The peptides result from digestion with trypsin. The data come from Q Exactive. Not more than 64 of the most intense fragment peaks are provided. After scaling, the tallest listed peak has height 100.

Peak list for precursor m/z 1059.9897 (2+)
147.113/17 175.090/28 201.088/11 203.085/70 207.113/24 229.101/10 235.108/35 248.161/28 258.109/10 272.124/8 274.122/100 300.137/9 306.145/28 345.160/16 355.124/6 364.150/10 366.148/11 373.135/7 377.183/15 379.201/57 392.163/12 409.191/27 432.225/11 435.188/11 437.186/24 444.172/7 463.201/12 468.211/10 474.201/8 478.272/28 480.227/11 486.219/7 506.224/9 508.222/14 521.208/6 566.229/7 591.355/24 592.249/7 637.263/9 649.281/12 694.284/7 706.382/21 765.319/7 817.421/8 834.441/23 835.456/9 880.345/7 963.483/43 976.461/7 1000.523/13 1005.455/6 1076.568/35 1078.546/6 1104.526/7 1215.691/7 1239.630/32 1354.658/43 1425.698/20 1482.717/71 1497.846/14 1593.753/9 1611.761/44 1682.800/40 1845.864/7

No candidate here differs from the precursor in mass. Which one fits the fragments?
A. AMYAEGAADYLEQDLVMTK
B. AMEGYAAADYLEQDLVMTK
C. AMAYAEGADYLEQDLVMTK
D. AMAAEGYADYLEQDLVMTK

Best fit: C
Count of matched b and y ions: 20 for A, 16 for B, 24 for C and 20 for D.

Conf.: confident
Fragment matches: 147.113 [y_1], 175.090 [a_2], 201.088 [internal-AE], 203.085 [b_2], 207.113 [internal-AY-CO], 235.108 [internal-AY], 248.161 [y_2], 258.109 [internal-EQ], 274.122 [b_3], 306.145 [internal-AYA], 355.124 [internal-EQD-H2O], 364.150 [internal-YAE], 366.148 [internal-MAY], 373.135 [internal-EQD], 379.201 [y_3], 409.191 [a_4], 435.188 [internal-AYAE], 437.186 [b_4], 478.272 [y_4], 480.227 [a_5], 486.219 [internal-LEQD], 508.222 [b_5], 591.355 [y_5], 637.263 [b_6], 694.284 [b_7], 706.382 [y_6], 765.319 [b_8], 817.421 [y_7-NH3], 834.441 [y_7], 835.456 [y_7+i], 880.345 [b_9], 963.483 [y_8], 1076.568 [y_9], 1239.630 [y_10], 1354.658 [y_11], 1425.698 [y_12], 1482.717 [y_13], 1593.753 [y_14-H2O], 1611.761 [y_14], 1682.800 [y_15], 1845.864 [y_16]